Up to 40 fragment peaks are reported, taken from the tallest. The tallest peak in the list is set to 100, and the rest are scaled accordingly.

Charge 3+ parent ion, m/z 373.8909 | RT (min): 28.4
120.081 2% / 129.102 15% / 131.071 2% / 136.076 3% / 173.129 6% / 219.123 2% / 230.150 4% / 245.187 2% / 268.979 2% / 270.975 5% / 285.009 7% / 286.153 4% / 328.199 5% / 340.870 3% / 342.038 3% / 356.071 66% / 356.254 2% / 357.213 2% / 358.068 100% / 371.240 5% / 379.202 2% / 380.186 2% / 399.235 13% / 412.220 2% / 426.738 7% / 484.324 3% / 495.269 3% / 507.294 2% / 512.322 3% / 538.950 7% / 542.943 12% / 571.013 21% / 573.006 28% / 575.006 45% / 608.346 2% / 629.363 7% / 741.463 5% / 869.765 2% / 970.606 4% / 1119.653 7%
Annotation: b2 = 286.15 | b6²⁺ = 371.24 | y3 = 379.20 | b3 = 399.24 | a4 = 484.32 | y4 = 507.29 | b4 = 512.32 | y5 = 608.35 | b6 = 741.46 | b8 = 970.61 | prec = 1119.65
Candidate sequences: {"RELITKTKM": 0.90}
Formula: C48H90N14O14S
Monoisotopic mass: 1118.6482 Da
Source protein: DENN domain-containing protein 4C (DENND4C, Q5VZ89)
Taxon: Homo sapiens
Order not shown by the fragments: R1-E2, T7-K8

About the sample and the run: The analysed material came from Homo sapiens. The experiment did not involve protease digestion of the sample. The instrument in this experiment was Orbitrap Ascend.